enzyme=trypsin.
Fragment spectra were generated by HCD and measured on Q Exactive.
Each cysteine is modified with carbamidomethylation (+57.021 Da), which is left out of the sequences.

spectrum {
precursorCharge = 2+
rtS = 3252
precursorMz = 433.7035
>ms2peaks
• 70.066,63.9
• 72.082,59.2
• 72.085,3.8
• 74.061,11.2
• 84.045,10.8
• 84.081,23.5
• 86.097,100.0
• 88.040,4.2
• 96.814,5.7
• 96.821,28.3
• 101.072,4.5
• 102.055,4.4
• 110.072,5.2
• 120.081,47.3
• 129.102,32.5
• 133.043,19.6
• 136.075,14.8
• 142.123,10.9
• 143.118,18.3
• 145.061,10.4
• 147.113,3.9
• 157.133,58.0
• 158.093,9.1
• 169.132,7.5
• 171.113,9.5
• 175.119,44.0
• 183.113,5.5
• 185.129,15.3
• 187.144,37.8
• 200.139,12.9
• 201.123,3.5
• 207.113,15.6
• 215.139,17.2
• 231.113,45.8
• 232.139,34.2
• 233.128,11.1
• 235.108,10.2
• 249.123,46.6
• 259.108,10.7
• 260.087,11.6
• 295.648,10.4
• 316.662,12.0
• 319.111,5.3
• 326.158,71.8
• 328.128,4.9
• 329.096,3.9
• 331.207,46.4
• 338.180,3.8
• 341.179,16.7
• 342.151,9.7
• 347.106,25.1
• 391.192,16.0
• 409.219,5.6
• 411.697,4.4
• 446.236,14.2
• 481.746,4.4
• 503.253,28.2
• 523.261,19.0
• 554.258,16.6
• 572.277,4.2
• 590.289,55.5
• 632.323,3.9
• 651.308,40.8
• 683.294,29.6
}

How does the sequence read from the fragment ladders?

The precursor's neutral mass is 865.392 Da, given m/z 433.7035 and charge 2+.

y series, read from the C-terminus, beginning at water plus a proton (19.018):
y1 175.119: +156.101 = R
y2 232.139: +57.020 = G
y3 331.207: +99.068 = V
y4 446.236: +115.029 = D
y5 503.253: +57.017 = G
y6 590.289: +87.036 = S
Spacing between the final y ion and MH+: 276.11 = tentatively E + F, order unknown

Combined: [276.11]SGDVGR. These steps give only the mass of each gap.

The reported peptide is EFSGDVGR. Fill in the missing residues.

276.11 Da is EF, whose residues add up to 276.111.
Whole peptide: calculated 865.393 Da, measured 865.392.

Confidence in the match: 0.99
Ion assignments: y1 at 175.12, y2 at 232.14, y3 at 331.21, y4 at 446.24, y5 at 503.25, y6 at 590.29, y6++ at 295.65, y1-NH3 at 158.09, y6-H2O at 572.28, b2-H2O at 259.11, a1 at 102.06, a2 at 249.12, int SGD at 260.09, V immonium at 72.08, E-H2O immonium at 84.05, D immonium at 88.04, F immonium at 120.08